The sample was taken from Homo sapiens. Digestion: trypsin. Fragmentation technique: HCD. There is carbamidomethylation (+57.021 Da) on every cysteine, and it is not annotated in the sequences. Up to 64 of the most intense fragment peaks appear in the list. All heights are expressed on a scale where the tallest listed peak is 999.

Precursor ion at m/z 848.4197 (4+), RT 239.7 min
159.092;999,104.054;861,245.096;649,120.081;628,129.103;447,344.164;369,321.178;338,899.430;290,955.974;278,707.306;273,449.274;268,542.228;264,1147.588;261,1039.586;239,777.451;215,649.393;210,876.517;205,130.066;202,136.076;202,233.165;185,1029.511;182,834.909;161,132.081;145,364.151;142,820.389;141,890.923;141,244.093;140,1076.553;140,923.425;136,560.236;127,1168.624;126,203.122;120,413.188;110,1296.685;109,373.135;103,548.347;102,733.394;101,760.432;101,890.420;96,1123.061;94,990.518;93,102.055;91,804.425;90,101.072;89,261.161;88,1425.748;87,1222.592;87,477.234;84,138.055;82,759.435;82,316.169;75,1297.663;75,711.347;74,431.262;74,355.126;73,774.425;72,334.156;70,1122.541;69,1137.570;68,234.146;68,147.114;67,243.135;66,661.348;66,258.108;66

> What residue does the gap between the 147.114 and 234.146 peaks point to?
Delta = 87.032; match: serine (S) (residue mass 87.032).

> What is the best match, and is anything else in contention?
1. (ac)-AMVSEFLKQAWFIENEEQEYVQTVKSSK (almost certain, 99%)

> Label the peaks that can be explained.
101.07: Imm-Q
102.06: Imm-E
104.05: Imm-M
120.08: Imm-F
129.10: y1-H2O
136.08: Imm-Y
147.11: y1
159.09: Imm-W
233.17: internal FL-CO
234.15: y2
243.14: internal IE
244.09: internal EN
245.10: b2
258.11: internal EQ
261.16: internal FL
316.17: a3
321.18: y3
334.16: internal WF
344.16: b3
355.13: internal ENE-H2O
364.15: internal SEF
373.14: internal ENE
413.19: b4-H2O
431.26: y4-H2O
449.27: y4
477.23: internal SEFL
542.23: b5-H2O
548.35: y5
560.24: b5
649.39: y6
707.31: b6
759.44: y7-H2O
760.43: y7-NH3
777.45: y7
820.39: b7
834.91: y14^2
876.52: y8
890.42: y15-H2O^2
890.92: y15-NH3^2
899.43: y15^2
955.97: y16^2
1029.51: y17^2
1039.59: y9
1076.55: b9
1122.54: y18^2
1147.59: b10
1168.62: y10
1296.69: y11